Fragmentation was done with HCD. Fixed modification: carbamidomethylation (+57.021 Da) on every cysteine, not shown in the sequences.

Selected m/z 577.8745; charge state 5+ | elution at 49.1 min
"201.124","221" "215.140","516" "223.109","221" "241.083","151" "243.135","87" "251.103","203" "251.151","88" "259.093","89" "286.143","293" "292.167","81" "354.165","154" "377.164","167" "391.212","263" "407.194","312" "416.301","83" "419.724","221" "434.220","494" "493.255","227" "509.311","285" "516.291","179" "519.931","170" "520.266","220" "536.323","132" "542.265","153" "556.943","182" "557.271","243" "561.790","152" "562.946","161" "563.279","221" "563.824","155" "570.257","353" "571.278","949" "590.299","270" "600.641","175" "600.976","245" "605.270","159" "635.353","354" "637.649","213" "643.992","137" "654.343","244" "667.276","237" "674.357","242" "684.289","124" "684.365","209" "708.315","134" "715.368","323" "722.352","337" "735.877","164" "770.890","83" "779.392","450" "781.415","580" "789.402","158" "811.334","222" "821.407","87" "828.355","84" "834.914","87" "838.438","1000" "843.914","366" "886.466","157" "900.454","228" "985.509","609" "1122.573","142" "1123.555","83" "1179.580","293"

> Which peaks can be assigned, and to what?
- y7, 838.438
- y4, 571.278
- y8, 985.509
- y6, 781.415
- int. EL-CO, 215.140
- y3, 434.220
- y13 2+, 779.392
- y14 2+, 843.914
- b4, 570.257
- b3, 407.194
- y10, 1179.580
- y4 2+, 286.143
- y10 2+, 590.299
- y6 2+, 391.212
- y15 3+ isotope, 600.976
- y11 2+, 654.343
- b5-NH3, 667.276
- y15 2+, 900.454
- y8 2+, 493.255
- b7-NH3, 811.334
- int. SY-CO, 223.109
- y14 3+ isotope, 563.279
- y7 2+, 419.724
- y13 3+ isotope, 520.266
- y5, 684.365
- int. SY, 251.103
- y15 3+, 600.641
- y13 3+, 519.931
- b6-H2O 2+, 377.164
- y12 2+, 735.877
- y14 3+, 562.946
- a4, 542.265
- y9 2+, 561.790
- int. EE-H2O, 241.083
- y9, 1122.573
- int. EE, 259.093
- int. IH, 251.151
- y14-H2O 2+, 834.914
- int. EL, 243.135
- y7-NH3, 821.407
- b7, 828.355
- b2, 292.167

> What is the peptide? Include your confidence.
{"KYDYNSGEELESYKGHFGPIHCVR": "99%"}

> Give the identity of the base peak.
You are looking at y7 at m/z 838.438, which corresponds to the last 7 residues (GPIHCVR), charge 1+.

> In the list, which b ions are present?
b2, b3, b4 and b7.

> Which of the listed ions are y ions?
y3, y4, y5, y6, y7, y8, y9, y10, y11, y12, y13, y14 and y15.